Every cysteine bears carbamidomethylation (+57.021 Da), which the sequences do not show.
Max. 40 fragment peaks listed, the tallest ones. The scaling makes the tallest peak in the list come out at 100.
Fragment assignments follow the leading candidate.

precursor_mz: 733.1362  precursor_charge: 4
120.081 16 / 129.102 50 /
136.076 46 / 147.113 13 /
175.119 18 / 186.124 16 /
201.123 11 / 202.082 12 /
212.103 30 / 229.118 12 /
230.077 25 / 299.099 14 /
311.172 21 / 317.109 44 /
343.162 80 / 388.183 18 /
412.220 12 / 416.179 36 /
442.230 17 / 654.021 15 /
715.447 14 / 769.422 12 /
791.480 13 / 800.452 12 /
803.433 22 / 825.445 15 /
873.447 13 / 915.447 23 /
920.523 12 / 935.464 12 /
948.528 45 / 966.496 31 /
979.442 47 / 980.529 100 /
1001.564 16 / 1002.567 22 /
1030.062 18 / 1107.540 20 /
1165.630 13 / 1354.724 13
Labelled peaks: -
Plausible peptides: unknown

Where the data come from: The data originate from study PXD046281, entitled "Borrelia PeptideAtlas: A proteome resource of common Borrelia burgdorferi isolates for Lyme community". The analysed material came from Borreliella burgdorferi. Experimental condition: run type: fraction series; strain: B31-5A4; extract: total proteome, high pH reversed-phase fractionation; fraction: fraction 8.